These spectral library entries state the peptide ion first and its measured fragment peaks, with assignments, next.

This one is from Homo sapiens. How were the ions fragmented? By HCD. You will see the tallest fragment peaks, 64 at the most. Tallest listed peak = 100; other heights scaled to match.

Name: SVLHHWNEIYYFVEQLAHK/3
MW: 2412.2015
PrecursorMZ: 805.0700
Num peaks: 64
110.072 20 H immonium
120.081 23 F immonium
129.102 11 y1-H2O
130.086 6 y1-NH3
136.076 49 Y immonium
147.113 8 y1
159.092 7 W immonium
159.113 18 a2
187.107 10 b2
201.123 6
209.104 12 internal-AH
219.149 10
266.161 19 y2-H2O
274.212 5
283.143 13 internal-YF-CO
284.171 18 y2
299.139 15 internal-YY-CO
311.138 7 internal-YF
327.133 7 internal-YY
340.150 7
355.208 16 y3
357.177 6 internal-NEI
409.190 8
411.186 9
437.249 8 b4
437.719 19 b7++
468.295 9 y4
488.242 12
502.240 100 b8++
535.781 5
536.277 9
544.784 28
546.311 9 a5
550.272 8 b9-NH3++
558.782 62 b9++
567.226 6 internal-HWNE
574.312 15 b5
578.341 9
579.331 7
596.355 11 y5
626.316 6
631.807 6 b10-NH3++
640.313 41 b10++
678.356 8
688.349 6
707.383 14 y6-H2O
708.376 6
721.845 19 b11++
725.393 39 y6
760.388 11 b6
795.385 5 b12++
817.373 11
824.462 38 y7
826.448 5
874.426 7 b7
971.531 41 y8
986.462 5
989.491 9
1003.474 36 b8
1088.578 7
1116.560 39 b9
1134.592 27 y9
1279.625 19 b10
1297.660 18 y10
How sure: 0.99

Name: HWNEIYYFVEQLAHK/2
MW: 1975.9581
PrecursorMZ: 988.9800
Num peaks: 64
110.071 72 H immonium
120.081 21 F immonium
129.102 21 y1-H2O
130.065 11
136.076 31 Y immonium
147.113 13 y1
156.077 12
159.092 36 W immonium
165.077 6
169.076 16
185.092 5
195.088 6
209.103 14 internal-AH
213.086 13
215.139 11 internal-EI-CO
216.098 11
226.082 5
243.134 6 internal-EI
251.128 5
266.161 27 y2-H2O
270.182 5
272.106 12
279.124 6
284.103 10
284.171 19 y2
291.120 20
292.129 6
294.181 13
296.150 51 a2
296.196 12
301.128 12 internal-WN
306.134 5 b2-H2O
324.145 100 b2
355.208 15 y3
357.177 13 internal-NEI
420.177 28 b3-H2O
430.171 18 internal-WNE
446.516 10
539.235 7 a4
567.226 32 b4
574.267 18
577.257 5 b8++
596.350 11 y5
631.308 6
635.292 7
652.322 7 a5
680.305 24 b5
712.344 5
725.395 15 y6
824.462 15 y7
843.378 12 b6
971.537 30 y8
1006.441 20 b7
1116.578 5 y9-H2O
1134.583 31 y9
1153.509 17 b8
1279.655 5 y10-H2O
1297.659 29 y10
1410.755 12 y11
1540.793 6
1635.832 5 y13-H2O
1653.854 20
1654.823 16
1693.798 6 b13
How sure: 0.99

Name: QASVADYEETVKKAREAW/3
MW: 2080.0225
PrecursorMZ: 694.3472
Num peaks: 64
101.071 6 a1
120.081 6
129.103 27
136.076 10 Y immonium
154.098 9
155.082 13
159.113 18 internal-SV-CO
166.086 3
172.108 19 a2
182.092 11 b2-H2O
183.077 6 b2-NH3
187.109 6 internal-SV
200.104 16 b2
201.123 9 internal-TV
216.134 20
265.121 3
269.127 6 b3-H2O
270.110 6 b3-NH3
294.182 8
314.209 9
323.172 13
329.153 4
329.218 3 internal-TVK
341.182 15
351.168 8
368.197 5 b4-H2O
369.177 9 b4-NH3
381.214 15
401.241 5
444.757 4 y7++
494.294 4 y8++
544.818 6 y9++
554.251 5
561.274 4 y4
609.331 5 y10++
609.842 4
620.641 4
626.320 5
632.318 15 y5
653.347 3
664.851 4 y11-H2O++
673.854 10 y11++
682.346 8
688.346 60 p-H2O+++
710.857 4
746.380 7 y12-H2O++
755.388 29 y12++
760.413 22 y6
803.893 5 y13-H2O++
812.904 39 y13++
839.424 8 y14-H2O++
839.914 7 y14-NH3++
848.422 100 y14++
888.507 23 y7
897.958 17 y15++
941.471 35 y16++
975.410 4 b9-H2O
976.987 10 y17++
977.501 9
987.577 11 y8
1076.427 3
1088.625 10 y9
1217.667 8 y10
1218.645 5
How sure: 0.99